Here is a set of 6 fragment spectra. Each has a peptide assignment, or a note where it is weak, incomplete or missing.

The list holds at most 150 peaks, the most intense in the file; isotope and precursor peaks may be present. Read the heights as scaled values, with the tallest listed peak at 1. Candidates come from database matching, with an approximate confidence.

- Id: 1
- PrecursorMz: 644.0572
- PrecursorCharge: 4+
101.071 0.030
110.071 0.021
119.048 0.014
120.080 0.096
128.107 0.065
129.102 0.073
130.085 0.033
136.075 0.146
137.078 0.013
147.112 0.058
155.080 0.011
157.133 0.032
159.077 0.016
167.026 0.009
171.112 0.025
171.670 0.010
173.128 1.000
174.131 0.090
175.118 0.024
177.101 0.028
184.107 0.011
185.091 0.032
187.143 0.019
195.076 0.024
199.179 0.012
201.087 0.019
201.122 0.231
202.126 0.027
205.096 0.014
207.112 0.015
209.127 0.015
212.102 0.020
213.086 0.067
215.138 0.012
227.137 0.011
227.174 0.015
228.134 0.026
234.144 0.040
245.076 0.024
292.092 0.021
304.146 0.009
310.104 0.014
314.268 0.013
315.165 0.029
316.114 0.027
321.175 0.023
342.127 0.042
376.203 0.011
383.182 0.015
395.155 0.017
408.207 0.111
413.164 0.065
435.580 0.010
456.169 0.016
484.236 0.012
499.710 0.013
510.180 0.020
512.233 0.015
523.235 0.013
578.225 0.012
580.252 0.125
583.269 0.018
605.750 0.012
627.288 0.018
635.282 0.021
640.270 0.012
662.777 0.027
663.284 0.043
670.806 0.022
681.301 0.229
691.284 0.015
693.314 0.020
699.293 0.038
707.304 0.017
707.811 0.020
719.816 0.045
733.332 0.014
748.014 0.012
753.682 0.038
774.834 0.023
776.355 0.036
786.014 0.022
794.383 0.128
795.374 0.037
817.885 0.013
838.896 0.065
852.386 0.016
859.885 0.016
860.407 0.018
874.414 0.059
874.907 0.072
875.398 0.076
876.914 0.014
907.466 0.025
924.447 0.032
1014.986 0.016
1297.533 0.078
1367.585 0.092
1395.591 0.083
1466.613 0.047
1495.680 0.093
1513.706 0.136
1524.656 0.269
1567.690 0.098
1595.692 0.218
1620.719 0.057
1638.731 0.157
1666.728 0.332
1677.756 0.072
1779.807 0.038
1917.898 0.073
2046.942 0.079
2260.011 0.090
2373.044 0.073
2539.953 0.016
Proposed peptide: unidentified
Measured neutral mass: 2572.200 Da

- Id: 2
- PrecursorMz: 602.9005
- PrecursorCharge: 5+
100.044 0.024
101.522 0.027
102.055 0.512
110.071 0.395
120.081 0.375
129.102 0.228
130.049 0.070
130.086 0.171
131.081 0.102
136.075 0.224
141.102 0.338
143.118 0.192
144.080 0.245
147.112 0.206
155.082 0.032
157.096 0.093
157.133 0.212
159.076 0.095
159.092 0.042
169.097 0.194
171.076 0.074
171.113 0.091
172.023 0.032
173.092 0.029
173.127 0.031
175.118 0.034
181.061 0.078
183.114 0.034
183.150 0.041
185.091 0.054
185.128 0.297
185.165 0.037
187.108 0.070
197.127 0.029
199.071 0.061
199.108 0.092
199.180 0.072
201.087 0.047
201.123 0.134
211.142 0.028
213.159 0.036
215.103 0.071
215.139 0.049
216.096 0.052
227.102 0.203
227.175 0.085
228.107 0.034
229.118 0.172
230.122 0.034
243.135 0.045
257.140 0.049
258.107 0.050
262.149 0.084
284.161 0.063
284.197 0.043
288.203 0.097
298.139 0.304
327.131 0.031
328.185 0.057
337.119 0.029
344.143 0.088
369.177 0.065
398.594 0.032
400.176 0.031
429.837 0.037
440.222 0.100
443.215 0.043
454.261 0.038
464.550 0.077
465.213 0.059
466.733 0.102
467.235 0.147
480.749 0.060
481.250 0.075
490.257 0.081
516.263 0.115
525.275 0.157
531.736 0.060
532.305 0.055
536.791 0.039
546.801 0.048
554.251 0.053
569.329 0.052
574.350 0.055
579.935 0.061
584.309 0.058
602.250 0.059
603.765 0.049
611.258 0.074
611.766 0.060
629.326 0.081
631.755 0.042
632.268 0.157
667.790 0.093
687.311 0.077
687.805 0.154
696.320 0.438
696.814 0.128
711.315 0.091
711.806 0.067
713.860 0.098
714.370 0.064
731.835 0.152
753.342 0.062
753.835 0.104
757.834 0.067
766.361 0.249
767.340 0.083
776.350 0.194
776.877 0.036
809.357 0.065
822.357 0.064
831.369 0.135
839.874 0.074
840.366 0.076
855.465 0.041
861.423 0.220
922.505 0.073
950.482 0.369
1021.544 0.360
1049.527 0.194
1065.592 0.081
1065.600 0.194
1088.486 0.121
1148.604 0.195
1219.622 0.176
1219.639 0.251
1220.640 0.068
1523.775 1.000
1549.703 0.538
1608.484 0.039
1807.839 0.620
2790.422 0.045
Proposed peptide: APEALFHPSVLGLESAGIDETTYNSILK with a calcium ion in place of two protons (+37.947 Da); the site is not settled
Confidence in the match: 0.90
Protein match: Actin (act1, Q9P3W8)
Measured neutral mass: 3009.466 Da
What each peak is: 102.055 (imm(E)), 110.071 (imm(H)), 120.081 (imm(F)), 129.102 (y1-H2O), 130.086 (y1-NH3), 136.075 (imm(Y)), 141.102 (a2), 147.112 (y1), 169.097 (b2), 216.096 (internal SAG), 284.161 (internal PSV), 284.197 (internal LGL), 298.139 (b3), 369.177 (b4), 454.261 (internal PSVLG), 466.733 (b9-H2O++), 516.263 (b10-H2O++), 525.275 (b10++), 574.350 (y5), 611.258 (y10++), 629.326 (b6), 687.311 (y12-H2O++), 687.805 (y12-NH3++), 696.320 (y12++), 731.835 (y13++), 766.361 (y14-H2O++), 831.369 (y15-NH3++), 839.874 (y15++), 950.482 (b9), 1021.544 (a10), 1049.527 (b10), 1219.639 (b12), 1220.640 (b12 isotope), 1549.703 (y14)

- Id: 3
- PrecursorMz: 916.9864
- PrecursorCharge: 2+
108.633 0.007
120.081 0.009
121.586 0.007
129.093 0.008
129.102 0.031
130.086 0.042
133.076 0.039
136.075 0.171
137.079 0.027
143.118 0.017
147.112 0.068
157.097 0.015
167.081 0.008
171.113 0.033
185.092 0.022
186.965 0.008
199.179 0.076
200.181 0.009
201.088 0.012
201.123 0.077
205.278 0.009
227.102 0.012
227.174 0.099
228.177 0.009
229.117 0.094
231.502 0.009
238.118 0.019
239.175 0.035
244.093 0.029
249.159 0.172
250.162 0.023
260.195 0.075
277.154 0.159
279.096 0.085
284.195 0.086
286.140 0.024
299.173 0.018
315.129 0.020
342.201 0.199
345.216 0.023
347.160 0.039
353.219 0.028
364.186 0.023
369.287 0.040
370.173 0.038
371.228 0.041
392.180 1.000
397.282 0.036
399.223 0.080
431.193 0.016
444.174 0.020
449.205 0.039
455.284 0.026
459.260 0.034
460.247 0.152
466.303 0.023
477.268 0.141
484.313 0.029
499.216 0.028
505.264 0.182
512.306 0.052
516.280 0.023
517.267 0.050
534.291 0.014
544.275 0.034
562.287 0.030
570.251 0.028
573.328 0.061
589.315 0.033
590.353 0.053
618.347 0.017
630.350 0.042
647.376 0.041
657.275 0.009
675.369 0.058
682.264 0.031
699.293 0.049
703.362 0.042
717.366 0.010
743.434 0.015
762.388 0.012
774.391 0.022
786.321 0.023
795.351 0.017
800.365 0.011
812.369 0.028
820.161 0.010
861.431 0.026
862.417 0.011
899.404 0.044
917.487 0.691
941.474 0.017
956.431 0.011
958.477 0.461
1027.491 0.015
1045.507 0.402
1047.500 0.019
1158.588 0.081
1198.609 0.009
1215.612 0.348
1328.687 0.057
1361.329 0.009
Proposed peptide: no peptide assigned
Measured neutral mass: 1831.958 Da

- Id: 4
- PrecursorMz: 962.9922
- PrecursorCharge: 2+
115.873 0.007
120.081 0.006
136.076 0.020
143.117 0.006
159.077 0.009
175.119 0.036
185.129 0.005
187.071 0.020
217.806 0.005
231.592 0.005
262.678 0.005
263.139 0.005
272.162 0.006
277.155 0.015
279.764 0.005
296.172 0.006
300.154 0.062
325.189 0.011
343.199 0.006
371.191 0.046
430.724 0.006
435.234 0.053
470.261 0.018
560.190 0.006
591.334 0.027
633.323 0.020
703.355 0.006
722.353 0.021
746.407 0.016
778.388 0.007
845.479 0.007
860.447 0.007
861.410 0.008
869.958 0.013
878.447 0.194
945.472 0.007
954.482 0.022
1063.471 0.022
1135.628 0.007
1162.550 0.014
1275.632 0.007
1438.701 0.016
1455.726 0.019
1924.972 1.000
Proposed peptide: unidentified
Measured neutral mass: 1923.970 Da

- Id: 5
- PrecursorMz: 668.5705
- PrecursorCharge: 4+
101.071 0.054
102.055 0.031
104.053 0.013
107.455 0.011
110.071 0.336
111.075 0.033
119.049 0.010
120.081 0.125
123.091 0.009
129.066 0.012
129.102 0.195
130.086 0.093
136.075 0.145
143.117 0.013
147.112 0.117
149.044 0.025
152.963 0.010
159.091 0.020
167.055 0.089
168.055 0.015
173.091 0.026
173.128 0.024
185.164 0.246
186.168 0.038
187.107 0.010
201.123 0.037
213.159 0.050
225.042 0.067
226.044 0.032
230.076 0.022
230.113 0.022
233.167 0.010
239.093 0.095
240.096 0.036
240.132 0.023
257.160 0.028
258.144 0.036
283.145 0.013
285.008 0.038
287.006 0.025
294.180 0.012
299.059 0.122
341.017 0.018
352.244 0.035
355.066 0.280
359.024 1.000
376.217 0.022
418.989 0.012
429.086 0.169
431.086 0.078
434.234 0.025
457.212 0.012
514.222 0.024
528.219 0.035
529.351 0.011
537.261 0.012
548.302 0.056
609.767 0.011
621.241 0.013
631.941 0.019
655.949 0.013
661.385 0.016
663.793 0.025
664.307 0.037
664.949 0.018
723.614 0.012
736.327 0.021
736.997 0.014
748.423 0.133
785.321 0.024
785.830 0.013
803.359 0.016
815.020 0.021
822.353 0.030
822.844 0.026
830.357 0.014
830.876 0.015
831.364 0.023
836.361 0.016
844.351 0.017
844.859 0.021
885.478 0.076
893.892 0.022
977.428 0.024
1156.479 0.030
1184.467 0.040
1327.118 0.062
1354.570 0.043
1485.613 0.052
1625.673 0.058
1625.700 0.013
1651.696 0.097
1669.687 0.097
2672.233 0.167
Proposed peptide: VINDEFGIEEGLMTTVHSITATQK + a calcium ion in place of two protons (+37.947 Da) (site open)
Confidence in the match: 0.40
Measured neutral mass: 2670.253 Da
What each peak is: 101.071 (imm(Q)), 102.055 (imm(E)), 104.053 (imm(M)), 110.071 (imm(H)), 111.075 (imm(H) isotope), 120.081 (imm(F)), 129.102 (y1-H2O), 130.086 (y1-NH3), 147.112 (y1), 185.164 (a2), 186.168 (a2 isotope), 213.159 (b2), 257.160 (y2-H2O), 258.144 (y2-NH3), 376.217 (y3), 434.234 (y8-H2O++), 548.302 (y5), 661.385 (y6), 664.307 (precursor-NH3++++), 748.423 (y7), 885.478 (y8), 1156.479 (a10), 1184.467 (b10), 1354.570 (b12), 1485.613 (b13), 1669.687 (b15-H2O)

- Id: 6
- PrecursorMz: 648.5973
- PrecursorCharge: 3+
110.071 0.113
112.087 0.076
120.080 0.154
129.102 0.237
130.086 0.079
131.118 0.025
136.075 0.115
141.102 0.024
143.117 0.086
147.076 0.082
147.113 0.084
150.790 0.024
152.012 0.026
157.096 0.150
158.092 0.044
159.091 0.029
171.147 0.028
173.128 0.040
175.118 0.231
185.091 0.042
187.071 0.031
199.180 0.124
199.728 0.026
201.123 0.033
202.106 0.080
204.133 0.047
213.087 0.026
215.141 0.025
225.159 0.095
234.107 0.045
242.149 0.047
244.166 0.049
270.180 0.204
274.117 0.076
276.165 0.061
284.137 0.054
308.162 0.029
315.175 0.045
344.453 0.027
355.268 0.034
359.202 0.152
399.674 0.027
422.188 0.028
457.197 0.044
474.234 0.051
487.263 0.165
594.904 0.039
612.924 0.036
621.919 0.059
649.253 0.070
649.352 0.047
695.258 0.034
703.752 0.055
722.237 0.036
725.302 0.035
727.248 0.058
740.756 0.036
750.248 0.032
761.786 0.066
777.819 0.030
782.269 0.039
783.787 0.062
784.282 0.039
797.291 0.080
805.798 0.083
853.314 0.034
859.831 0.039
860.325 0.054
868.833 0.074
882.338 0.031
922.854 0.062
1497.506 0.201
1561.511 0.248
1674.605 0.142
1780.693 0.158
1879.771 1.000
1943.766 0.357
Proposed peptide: VGLIGSC[+57.0215]TNSSYEDM[+15.9949]TR plus a calcium ion in place of two protons (+37.947 Da), site not determined
Confidence in the match: 0.40
Measured neutral mass: 1942.770 Da
What each peak is: 112.087 (imm(R-NH3)), 129.102 (a2), 136.075 (imm(Y)), 157.096 (b2), 158.092 (y1-NH3), 175.118 (y1), 270.180 (b3), 276.165 (y2), 359.202 (y3-CH4SO), 922.854 (y16++), 1497.506 (y13-CH4SO), 1561.511 (y13), 1674.605 (y14), 1780.693 (y16-CH4SO), 1943.766 (precursor)

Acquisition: The biological material was derived from Saccharomycopsis capsularis. The study asks whether the conserved tRNA-Leu(CAG) gene in Saccharomycopsis yeasts causes CUG codons to be read as leucine as well as serine, especially during meiosis and sporulation. This dataset holds label-free proteomics of sporulating Saccharomycopsis capsularis CBS5638 cultures, processed either as column-fractionated peptides or as whole cell lysates. The aim is to detect which amino acid is found at CUG codon sites. Proteins were proteolysed with trypsin. Instrument for these spectra: Q Exactive. Note that fragments of known charge are reported as if singly charged.